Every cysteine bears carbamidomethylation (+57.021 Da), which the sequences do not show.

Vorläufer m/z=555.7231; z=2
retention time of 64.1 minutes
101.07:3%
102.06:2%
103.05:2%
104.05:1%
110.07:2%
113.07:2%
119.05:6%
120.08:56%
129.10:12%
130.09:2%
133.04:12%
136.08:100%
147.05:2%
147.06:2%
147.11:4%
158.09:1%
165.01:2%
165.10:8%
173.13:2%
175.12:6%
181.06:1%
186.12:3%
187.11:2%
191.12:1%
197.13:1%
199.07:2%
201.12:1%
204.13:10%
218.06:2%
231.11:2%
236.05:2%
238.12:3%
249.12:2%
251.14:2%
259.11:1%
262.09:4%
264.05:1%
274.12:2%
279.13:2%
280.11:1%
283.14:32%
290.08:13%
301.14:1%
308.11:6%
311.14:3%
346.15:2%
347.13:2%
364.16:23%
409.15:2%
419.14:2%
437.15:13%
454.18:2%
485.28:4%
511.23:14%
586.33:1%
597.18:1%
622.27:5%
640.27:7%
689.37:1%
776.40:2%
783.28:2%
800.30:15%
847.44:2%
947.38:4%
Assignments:
ion	m/z
y1 +K	147.11
y2 +G	204.13
y3 +C	364.16
y4 +F	511.23
y5 +E	640.27
y6 +C	800.30
y7 +F	947.38
b2 +YF	311.14
y1-H2O	129.10
y1-NH3	130.09
y2-H2O	186.12
y2-NH3	187.11
y3-H2O	346.15
y3-NH3	347.13
y5-H2O	622.27
y6-NH3	783.28
a2	283.14
int. CG	218.06
int. CE-CO	262.09
int. FC-CO	280.11
int. CE	290.08
int. FC	308.11
int. FCE-H2O	419.14
int. FCE	437.15
int. CEFC	597.18
imm(E)	102.06
imm(F)	120.08
imm(C(cam))	133.04
imm(Y)	136.08
Top hit: YFCEFCGK (prob. 99%)
Molecular formula: C50H67N11O14S2 | Error: +0.5 ppm | Bonds covered: 7 of 7 | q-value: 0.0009 | Precursor neutral mass: 1109.432 Da | Residues the ladder does not order: none

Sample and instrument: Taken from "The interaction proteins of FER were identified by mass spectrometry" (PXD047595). Sample: Arabidopsis thaliana. Bead-bound IP proteins denatured in GdmCl, filter-aided (10 kDa) trypsin digestion, C18 StageTip desalting; nano-LC C18 90 min gradient on Q Exactive Plus, top-20 DDA HCD. The protease used was trypsin. Spectra were acquired by HCD fragmentation; the instrument was Q Exactive Plus.